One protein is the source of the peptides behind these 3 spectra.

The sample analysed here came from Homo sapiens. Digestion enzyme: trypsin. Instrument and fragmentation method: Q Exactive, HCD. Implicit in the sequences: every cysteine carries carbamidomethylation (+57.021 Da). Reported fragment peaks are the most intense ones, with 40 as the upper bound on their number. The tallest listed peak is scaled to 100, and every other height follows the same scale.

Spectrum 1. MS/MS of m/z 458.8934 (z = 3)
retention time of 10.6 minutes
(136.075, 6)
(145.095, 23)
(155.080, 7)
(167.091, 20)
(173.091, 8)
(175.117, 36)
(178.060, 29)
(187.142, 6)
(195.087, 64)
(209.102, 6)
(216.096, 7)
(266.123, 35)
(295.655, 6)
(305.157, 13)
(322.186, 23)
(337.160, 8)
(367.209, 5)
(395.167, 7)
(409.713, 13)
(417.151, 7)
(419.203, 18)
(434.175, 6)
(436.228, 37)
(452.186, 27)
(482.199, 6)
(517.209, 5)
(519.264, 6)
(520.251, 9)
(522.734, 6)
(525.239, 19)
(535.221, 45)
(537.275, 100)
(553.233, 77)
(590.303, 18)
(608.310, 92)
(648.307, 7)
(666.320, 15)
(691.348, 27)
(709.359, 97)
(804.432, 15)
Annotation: y4 at 537.275; y6 at 709.359; y5 at 608.310; b6 at 553.233; b2 at 195.087; b6-H2O at 535.221; y3 at 436.228; y1 at 175.117; b3 at 266.123; b5 at 452.186; y6-H2O at 691.348; int TA-CO at 145.095; y2 at 322.186; a2 at 167.091; a6 at 525.239; y5-H2O at 590.303; y3-NH3 at 419.203; b7 at 666.320; y7-H2O at 804.432; y2-NH3 at 305.157; y4-NH3 at 520.251; int TA at 173.091; b4 at 337.160; int TN at 216.096; int TA-H2O at 155.080; b7-H2O at 648.307; int HAAD at 395.167; y4-H2O at 519.264; y5-H2O++ at 295.655; b5-H2O at 434.175; int HA at 209.102
Ranked matches:
1) GHAADTLTATNFR, probability 0.99

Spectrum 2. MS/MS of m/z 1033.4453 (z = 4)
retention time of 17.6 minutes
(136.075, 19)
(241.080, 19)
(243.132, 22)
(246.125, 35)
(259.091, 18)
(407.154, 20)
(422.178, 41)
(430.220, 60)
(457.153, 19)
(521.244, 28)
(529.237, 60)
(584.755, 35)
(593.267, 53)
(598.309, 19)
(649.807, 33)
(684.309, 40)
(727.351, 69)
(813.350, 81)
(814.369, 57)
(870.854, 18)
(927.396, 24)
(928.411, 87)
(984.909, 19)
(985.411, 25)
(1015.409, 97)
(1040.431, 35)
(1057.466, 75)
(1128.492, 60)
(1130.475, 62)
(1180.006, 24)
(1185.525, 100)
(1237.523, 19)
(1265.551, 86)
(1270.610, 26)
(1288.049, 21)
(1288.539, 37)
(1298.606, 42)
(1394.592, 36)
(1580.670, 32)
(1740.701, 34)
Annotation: b10 at 1185.525; y8 at 1015.409; y10 at 1265.551; y6 at 813.350; b9 at 1057.466; b6 at 727.351; y17++ at 1130.475; b9++ at 529.237; b3 at 430.220; y9 at 1128.492; b10++ at 593.267; b11 at 1298.606; y3 at 422.178; y5 at 684.309; y11 at 1394.592; b10-NH3++ at 584.755; a2 at 246.125; b9-NH3 at 1040.431; y13 at 1740.701; b11++ at 649.807; y12 at 1580.670; y4 at 521.244; a11 at 1270.610; y15++ isotope at 985.411; y18++ at 1180.006; y14++ at 927.396; int IE at 243.132; y20++ at 1288.049; int YQD at 407.154; Y immonium at 136.075; b5 at 598.309; int EE-H2O at 241.080; y15++ at 984.909; y19++ at 1237.523; int EE at 259.091; y13++ at 870.854
Ranked matches:
1) CIRPAESNEQIEETDVYQDLCWEHLSDEYVCSR, probability 0.99

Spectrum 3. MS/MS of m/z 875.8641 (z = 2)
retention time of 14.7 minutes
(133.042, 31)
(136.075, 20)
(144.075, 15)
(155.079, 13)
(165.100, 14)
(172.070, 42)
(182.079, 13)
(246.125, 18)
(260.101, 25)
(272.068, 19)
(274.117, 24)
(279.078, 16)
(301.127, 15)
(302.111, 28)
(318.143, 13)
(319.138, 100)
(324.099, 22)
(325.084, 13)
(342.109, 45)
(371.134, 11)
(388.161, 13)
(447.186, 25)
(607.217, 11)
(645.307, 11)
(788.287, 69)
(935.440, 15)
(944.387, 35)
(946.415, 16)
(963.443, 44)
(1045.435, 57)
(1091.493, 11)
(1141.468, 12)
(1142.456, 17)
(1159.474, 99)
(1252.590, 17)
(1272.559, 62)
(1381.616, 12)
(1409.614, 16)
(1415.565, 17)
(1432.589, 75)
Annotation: b3 at 319.138; y9 at 1159.474; y11 at 1432.589; y6 at 788.287; y10 at 1272.559; y8 at 1045.435; y2 at 342.109; b8 at 963.443; b2 at 172.070; y7 at 944.387; C(cam) immonium at 133.042; b3-NH3 at 302.111; int PGYE at 447.186; int CL at 274.117; y2-H2O at 324.099; Y immonium at 136.075; int CL-CO at 246.125; y11-NH3 at 1415.565; y9-NH3 at 1142.456; b12 at 1409.614; b8-NH3 at 946.415; a2 at 144.075; a8 at 935.440; b3-H2O at 301.127; int PGY at 318.143; int CLN at 388.161; int PG at 155.079; y1 at 182.079; y9-H2O at 1141.468; a12 at 1381.616; int PGYEC at 607.217
Ranked matches:
1) NGFCLNTRPGYECY, probability 0.99

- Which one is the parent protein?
  Latent-transforming growth factor beta-binding protein 1 (LTBP1, Q14766).